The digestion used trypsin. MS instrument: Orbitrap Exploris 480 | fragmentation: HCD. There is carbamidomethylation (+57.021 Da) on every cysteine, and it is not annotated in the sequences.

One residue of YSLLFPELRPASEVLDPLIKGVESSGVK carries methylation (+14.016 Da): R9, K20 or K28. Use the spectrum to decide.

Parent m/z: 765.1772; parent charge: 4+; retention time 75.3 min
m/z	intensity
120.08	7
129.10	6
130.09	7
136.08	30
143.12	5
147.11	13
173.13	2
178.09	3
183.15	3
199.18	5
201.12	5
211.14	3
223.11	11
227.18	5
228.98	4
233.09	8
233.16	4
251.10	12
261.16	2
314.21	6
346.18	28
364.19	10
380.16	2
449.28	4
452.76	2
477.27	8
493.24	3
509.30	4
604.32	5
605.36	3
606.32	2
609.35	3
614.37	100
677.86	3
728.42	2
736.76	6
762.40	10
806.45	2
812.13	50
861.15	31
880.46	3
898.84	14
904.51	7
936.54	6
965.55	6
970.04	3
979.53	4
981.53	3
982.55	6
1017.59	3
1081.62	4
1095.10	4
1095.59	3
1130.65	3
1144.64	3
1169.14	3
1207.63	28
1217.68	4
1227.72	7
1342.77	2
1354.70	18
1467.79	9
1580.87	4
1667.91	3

The peptide is YSLLFPELRPASEVLDPLIK[+14.0157]GVESSGVK, with the modification on K20. K20 accounts for y1 at 147.11 and y8 at 762.40, which K28 cannot do. A fit to y12²⁺ at 614.37, y9 at 904.51 and y12 at 1227.72 is obtained with K20 and not with R9.

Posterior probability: 0.90
Marked peaks: {"147.11": "y1", "762.40": "y8", "904.51": "y9", "452.76": "y9²⁺", "1017.59": "y10", "509.30": "y10²⁺", "1227.72": "y12", "614.37": "y12²⁺", "728.42": "y14²⁺", "970.04": "y19²⁺", "736.76": "y21³⁺", "1217.68": "y23²⁺", "812.13": "y23³⁺", "898.84": "y25³⁺", "936.54": "y26³⁺", "965.55": "y27³⁺", "251.10": "b2", "364.19": "b3", "477.27": "b4", "861.15": "b23³⁺", "129.10": "y1-H2O", "130.09": "y1-NH3", "605.36": "y12-H2O²⁺", "233.09": "b2-H2O", "346.18": "b3-H2O", "223.11": "a2", "449.28": "a4", "173.13": "int SL-CO", "183.15": "int PL-CO", "199.18": "int LL-CO", "201.12": "int SL", "211.14": "int PL", "227.18": "int LL", "233.16": "int LF-CO", "261.16": "int LF", "314.21": "int SLL", "120.08": "imm(F)", "136.08": "imm(Y)"}